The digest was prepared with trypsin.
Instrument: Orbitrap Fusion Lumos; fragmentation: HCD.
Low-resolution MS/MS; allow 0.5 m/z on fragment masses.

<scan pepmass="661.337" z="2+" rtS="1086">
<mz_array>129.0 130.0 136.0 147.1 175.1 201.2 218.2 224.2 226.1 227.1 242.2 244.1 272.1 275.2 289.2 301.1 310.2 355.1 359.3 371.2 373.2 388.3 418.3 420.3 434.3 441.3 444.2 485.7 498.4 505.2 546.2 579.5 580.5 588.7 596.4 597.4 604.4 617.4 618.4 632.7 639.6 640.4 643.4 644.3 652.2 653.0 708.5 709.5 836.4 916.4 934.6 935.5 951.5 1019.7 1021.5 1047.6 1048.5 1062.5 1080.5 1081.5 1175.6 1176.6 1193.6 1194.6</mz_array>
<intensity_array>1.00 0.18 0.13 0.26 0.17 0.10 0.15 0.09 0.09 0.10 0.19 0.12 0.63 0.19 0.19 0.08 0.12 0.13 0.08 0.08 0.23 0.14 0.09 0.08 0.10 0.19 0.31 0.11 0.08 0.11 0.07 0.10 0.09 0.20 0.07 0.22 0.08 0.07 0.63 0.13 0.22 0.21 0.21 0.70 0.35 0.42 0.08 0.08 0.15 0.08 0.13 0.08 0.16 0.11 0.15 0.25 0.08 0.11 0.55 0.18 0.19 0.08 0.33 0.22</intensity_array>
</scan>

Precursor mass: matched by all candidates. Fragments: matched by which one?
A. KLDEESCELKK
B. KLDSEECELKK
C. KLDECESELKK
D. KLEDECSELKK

D
Matched b and y ions by option: 14 for A, 13 for B, 15 for C and 17 for D.

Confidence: secure
Ions assigned: 147.1 -> y1; 224.2 -> b2-H2O; 242.2 -> b2; 275.2 -> y2; 371.2 -> b3; 388.3 -> y3; 597.4 -> y10^2 or b5-H2O; 604.4 -> y5; 652.2 -> prec-H2O^2; 836.4 -> y7; 916.4 -> b8-H2O; 934.6 -> b8 or y8-NH3; 951.5 -> y8; 1047.6 -> b9; 1048.5 -> b9+i; 1062.5 -> y9-H2O; 1080.5 -> y9; 1081.5 -> y9+i; 1175.6 -> b10; 1193.6 -> y10; 1194.6 -> y10+i